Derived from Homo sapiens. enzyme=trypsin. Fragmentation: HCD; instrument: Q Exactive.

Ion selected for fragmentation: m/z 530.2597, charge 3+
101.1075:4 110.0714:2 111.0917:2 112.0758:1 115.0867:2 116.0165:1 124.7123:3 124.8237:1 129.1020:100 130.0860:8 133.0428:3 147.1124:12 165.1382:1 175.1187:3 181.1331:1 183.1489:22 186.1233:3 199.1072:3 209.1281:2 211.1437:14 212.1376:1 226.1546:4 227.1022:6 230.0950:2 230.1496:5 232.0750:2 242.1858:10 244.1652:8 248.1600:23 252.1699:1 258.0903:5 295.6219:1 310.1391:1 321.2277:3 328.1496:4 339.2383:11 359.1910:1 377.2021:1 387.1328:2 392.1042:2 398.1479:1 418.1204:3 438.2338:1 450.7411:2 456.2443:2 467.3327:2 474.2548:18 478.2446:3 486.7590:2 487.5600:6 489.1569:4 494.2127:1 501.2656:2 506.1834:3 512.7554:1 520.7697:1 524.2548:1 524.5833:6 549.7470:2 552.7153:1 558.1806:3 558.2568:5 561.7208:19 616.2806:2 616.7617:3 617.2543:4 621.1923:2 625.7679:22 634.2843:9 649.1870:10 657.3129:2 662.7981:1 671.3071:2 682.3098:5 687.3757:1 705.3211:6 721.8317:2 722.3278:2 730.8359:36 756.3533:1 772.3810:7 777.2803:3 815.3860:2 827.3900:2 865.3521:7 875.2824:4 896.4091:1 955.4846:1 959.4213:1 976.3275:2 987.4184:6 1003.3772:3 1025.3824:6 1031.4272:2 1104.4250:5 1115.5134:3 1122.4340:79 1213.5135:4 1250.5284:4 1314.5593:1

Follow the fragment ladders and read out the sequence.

Charge 3+ and m/z 530.2597 put the neutral mass of the precursor at 1587.757 Da.

The y ions, taken from the C-terminus, build up from water plus a proton (19.018):
y1 147.1124: +128.0946 = K
y2 248.1600: +101.0476 = T
y3 377.2021: +129.0421 = E
y4 474.2548: +97.0527 = P
y5 634.2843: +160.0295 = C(+57.02)
y6 705.3211: +71.0368 = A
y7 865.3521: +160.0310 = C(+57.02)
y8 1025.3824: +160.0303 = C(+57.02)
y9 1122.4340: +97.0516 = P
y10 1250.5284: +128.0944 = K
What is left from the last y ion to MH+: 338.24 = an open gap

Take a proton (1.007) as the start and read the b series from the N-terminus:
b2 226.1546: +225.1473 = possibly K + P (order not shown)
b3 339.2383: +113.0837 = L/I
b4 467.3327: +128.0944 = K
b ion 955.4846: +488.1519 = an open gap
b ion 1115.5134: +160.0288 = C(+57.02)

Reading, N- to C-terminus: <225.1473>LKPC[Carbamidomethyl]C[Carbamidomethyl]AC[Carbamidomethyl]PETK (unresolved stretches are given as masses). Leu and Ile weigh the same, so both are written L.

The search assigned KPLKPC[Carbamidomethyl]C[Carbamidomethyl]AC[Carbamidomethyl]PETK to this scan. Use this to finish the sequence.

KP accounts for the 225.1473 gap (calc. 225.148).
Peptide mass: 1587.757 Da (calculated).

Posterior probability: 99%
Explained peaks:
101.11: a1
129.10: y1-18
130.09: y1-17
133.04: C(cam) immonium
147.11: y1
183.15: int PL-28
199.11: int PE-28
209.13: b2-17
211.14: int PL
226.15: b2
227.10: int PE
230.10: int PC[Carbamidomethyl]-28
230.15: y2-18
232.08: int C[Carbamidomethyl]A
242.19: int LK
248.16: y2
258.09: int PC[Carbamidomethyl]
310.14: int PET-18
321.23: b3-18
328.15: int PET
339.24: b3
359.19: y3-18
377.20: y3
387.13: int C[Carbamidomethyl]PE
392.10: int C[Carbamidomethyl]C[Carbamidomethyl]A
418.12: int PC[Carbamidomethyl]C[Carbamidomethyl]
456.24: y4-18
467.33: b4
474.25: y4
478.24: b8(2+)
487.56: y12(3+)
489.16: int PC[Carbamidomethyl]C[Carbamidomethyl]A
524.25: prec-18(3+)
524.58: prec-17(3+)
549.75: b9-17(2+)
552.72: y9-18(2+)
558.26: b9(2+)
561.72: y9(2+)
616.28: y5-18
616.76: y10-18(2+)
617.25: y5-17
625.77: y10(2+)
634.28: y5
649.19: int PC[Carbamidomethyl]C[Carbamidomethyl]AC[Carbamidomethyl]
662.80: b11-17(2+)
671.31: b11(2+)
682.31: y11(2+)
705.32: y6
721.83: b12(2+)
722.33: y12-17(2+)
730.84: y12(2+)
756.35: int PLKPC[Carbamidomethyl]C[Carbamidomethyl]
865.35: y7
955.48: b8
1025.38: y8
1104.43: y9-18
1115.51: b9
1122.43: y9
1250.53: y10